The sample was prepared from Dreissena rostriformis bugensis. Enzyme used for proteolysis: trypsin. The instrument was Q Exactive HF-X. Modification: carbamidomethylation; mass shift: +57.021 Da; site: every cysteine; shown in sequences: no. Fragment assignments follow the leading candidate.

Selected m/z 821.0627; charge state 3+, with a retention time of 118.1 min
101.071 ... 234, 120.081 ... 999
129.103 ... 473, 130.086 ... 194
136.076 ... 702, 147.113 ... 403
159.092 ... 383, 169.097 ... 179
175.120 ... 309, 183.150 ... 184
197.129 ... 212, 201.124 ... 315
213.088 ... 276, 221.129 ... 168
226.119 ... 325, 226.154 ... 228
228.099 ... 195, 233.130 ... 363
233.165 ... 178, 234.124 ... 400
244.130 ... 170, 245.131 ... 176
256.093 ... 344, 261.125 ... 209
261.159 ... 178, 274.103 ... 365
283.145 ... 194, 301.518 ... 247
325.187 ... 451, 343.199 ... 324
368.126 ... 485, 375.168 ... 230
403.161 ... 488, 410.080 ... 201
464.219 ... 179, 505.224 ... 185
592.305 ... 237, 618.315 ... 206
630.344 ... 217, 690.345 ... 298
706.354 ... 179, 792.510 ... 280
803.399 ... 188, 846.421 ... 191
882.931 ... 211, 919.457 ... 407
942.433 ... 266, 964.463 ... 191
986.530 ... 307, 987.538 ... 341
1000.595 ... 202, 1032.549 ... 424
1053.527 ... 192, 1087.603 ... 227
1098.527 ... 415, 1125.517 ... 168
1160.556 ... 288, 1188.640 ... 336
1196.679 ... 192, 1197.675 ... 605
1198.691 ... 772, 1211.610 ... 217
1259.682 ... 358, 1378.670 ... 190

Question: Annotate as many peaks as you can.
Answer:
147.11	y1 +K
464.22	y4 +GEM
706.35	y6 +NK
919.46	y8 +VN
1032.55	y9 +I
1188.64	y11 +GV
1259.68	y12 +A
630.34	y12^2+
882.93	y16^2+
964.46	y17^2+ +Y
274.10	b3 +DGT
129.10	y1-H2O
130.09	y1-NH3
261.13	y2-NH3
256.09	b3-H2O
403.16	b4-H2O
120.08	Imm-F
136.08	Imm-Y

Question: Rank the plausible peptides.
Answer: DGTFIYFEDNAGVIVNNKGEMK (prob. 99%)